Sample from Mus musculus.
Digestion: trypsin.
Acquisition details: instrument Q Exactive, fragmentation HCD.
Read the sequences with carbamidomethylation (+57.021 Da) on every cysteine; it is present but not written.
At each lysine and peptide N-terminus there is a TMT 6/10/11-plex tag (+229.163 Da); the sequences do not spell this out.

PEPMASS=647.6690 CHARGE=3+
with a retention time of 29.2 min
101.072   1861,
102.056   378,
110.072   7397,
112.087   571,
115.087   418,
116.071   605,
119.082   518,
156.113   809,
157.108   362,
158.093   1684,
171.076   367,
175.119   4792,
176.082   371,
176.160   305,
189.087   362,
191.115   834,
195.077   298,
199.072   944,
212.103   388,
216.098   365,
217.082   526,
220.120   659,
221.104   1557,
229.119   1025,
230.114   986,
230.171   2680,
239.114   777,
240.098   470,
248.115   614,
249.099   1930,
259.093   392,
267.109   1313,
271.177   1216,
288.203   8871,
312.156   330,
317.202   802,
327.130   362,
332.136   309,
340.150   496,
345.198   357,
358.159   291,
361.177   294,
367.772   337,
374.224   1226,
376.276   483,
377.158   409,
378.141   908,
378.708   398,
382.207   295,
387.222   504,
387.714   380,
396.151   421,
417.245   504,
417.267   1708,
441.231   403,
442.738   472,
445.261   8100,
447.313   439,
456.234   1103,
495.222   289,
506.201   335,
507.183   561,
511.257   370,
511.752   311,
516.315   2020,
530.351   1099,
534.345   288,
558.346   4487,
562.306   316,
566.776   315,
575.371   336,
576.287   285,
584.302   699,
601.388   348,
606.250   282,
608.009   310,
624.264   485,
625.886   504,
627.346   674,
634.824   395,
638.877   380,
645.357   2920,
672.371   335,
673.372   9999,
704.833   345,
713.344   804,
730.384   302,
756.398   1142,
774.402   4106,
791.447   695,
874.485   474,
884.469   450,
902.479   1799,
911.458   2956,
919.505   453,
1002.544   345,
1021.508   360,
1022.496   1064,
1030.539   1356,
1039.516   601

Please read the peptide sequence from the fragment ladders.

Precursor at m/z 647.6690 and 3+, hence neutral mass 1939.985 Da.

y ladder, read from the C-terminal end, beginning with water plus a proton (19.018):
y1 175.119: +156.101 = R
y2 288.203: +113.084 = L/I
y3 417.245: +129.042 = E
y4 516.315: +99.070 = V
y5 645.357: +129.042 = E
y6 774.402: +129.045 = E
y7 911.458: +137.056 = H
y8 1039.516: +128.058 = Q
From the final y ion to the full peptide (MH+): 901.48 = unidentified residues

Stepping through the b ions from the N-terminus, beginning from a proton (1.007):
b1 317.202: +316.195 = S with the terminal +229.16
b2 374.224: +57.022 = G
b3 445.261: +71.037 = A
b4 558.346: +113.085 = L/I
b5 673.372: +115.026 = D
b7 902.479: +229.107 = a gap that could be Q + T
b8 1030.539: +128.060 = Q

Combined: SGALD{229.107}QHEEVELR. These steps give only the mass of each gap. L stands for leucine or isoleucine, which have the same mass.

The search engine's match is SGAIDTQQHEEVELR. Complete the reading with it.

TQ weighs 229.106, for the gap of 229.107.
Peptide mass: 1939.980 Da (calculated).

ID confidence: 0.99
What each peak is: {"y1+": 175.119, "y2+": 288.203, "y3+": 417.245, "y4+": 516.315, "y5+": 645.357, "y6+": 774.402, "y7+": 911.458, "y7++": 456.234, "y8+": 1039.516, "b1+": 317.202, "b2+": 374.224, "b3+": 445.261, "b4+": 558.346, "b5+": 673.372, "b7+": 902.479, "b8+": 1030.539, "b9++": 584.302, "b11++": 713.344, "y1-H2O+": 157.108, "y1-NH3+": 158.093, "y2-NH3+": 271.177, "y5-H2O+": 627.346, "y8-H2O+": 1021.508, "y8-NH3+": 1022.496, "y8-H2O++": 511.257, "y8-NH3++": 511.752, "b7-H2O+": 884.469, "b11-NH3++": 704.833, "a3+": 417.267, "a4+": 530.351, "a7+": 874.485, "a8+": 1002.544, "int DT-CO": 189.087, "int DT-H2O": 199.072, "int TQ-H2O": 212.103, "int DT": 217.082, "int ID": 229.119, "int TQ": 230.114, "int HE-CO": 239.114, "int HE-H2O": 249.099, "int EE": 259.093, "int HE": 267.109, "int EEV-H2O": 340.150, "int EEV": 358.159, "int HEE-H2O": 378.141, "int HEE": 396.151, "int HEEV": 495.222, "imm(Q)": 101.072, "imm(E)": 102.056, "imm(H)": 110.072, "imm(R-NH3)": 112.087, "intact tag": 230.171}